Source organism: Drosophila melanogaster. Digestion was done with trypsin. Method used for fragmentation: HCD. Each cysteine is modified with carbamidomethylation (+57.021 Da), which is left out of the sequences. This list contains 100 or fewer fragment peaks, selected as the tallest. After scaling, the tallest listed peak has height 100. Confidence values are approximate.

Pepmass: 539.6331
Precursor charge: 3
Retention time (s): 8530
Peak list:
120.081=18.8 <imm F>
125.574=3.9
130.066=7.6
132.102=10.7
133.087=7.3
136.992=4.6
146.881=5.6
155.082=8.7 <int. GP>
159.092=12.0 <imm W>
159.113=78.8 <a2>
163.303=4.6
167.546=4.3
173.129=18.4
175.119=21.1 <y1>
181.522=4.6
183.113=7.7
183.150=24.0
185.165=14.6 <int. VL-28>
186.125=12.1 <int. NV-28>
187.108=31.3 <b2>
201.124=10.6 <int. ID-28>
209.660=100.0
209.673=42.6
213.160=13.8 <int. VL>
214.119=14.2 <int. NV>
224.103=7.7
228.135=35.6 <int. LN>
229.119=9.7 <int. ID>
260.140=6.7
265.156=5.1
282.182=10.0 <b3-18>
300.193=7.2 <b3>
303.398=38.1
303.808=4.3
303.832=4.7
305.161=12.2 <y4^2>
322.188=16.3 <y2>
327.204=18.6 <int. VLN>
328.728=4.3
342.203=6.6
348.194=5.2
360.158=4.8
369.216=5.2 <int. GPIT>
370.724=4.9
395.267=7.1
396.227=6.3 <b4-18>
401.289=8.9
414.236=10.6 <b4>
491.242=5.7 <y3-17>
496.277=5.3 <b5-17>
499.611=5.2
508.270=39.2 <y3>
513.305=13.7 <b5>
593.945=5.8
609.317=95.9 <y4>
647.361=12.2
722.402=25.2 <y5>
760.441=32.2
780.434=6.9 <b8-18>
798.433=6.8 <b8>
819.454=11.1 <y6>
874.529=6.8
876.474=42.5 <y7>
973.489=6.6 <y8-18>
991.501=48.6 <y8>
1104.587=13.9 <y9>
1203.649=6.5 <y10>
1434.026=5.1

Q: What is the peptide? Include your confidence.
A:
1. SVLNVIDGPITWFR 0.99

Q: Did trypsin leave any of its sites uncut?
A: No missed cleavages.

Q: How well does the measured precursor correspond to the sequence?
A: Expected m/z 539.6314; deviation +3.2 ppm.

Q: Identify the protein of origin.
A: NADH dehydrogenase [ubiquinone] 1 beta subcomplex subunit 10 (ND-PDSW, Q9VQR2), residues 14 to 27; the same sequence is also encoded elsewhere (other genes: 1).